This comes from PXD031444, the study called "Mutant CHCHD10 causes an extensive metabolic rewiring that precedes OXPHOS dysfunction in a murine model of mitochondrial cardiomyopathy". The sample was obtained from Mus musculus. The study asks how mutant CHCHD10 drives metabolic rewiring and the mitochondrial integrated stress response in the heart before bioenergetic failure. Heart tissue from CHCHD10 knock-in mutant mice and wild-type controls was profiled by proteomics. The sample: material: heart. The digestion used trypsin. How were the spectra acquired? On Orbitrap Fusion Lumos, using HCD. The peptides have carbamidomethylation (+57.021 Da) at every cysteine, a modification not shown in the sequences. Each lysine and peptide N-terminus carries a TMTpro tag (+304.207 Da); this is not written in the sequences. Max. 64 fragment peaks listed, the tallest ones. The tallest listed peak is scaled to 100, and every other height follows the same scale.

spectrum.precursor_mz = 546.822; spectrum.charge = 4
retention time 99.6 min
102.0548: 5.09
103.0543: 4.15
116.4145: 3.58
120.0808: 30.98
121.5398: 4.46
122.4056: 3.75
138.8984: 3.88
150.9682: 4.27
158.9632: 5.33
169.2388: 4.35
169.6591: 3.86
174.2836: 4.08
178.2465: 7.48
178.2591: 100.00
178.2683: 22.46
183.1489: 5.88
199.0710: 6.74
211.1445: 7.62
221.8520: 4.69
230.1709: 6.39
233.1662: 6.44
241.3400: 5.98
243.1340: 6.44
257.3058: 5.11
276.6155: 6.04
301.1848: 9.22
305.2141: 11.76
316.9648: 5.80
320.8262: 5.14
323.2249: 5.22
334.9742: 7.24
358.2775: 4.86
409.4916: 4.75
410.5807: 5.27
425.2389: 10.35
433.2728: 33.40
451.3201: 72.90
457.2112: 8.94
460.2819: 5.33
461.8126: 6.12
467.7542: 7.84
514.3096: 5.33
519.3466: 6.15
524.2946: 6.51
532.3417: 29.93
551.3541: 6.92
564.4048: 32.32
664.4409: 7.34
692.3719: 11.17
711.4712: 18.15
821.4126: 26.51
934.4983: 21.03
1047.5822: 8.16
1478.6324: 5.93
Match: QVCEIIESPLFLK (0.99)
Theoretical neutral mass: 2183.2521 Da | Bond coverage: 9 of 12 | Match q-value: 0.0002 | Organism: Mus musculus
Ion assignments: 451.3201 y1, 564.4048 y2, 711.4712 y3, 433.2728 b1, 532.3417 b2, 692.3719 b3, 821.4126 b4, 934.4983 b5, 1047.5822 b6, 183.1489 int(PL-28), 211.1445 int(PL), 243.1340 int(EI), 102.0548 immonium E, 120.0808 immonium F, 305.2141 cleaved tag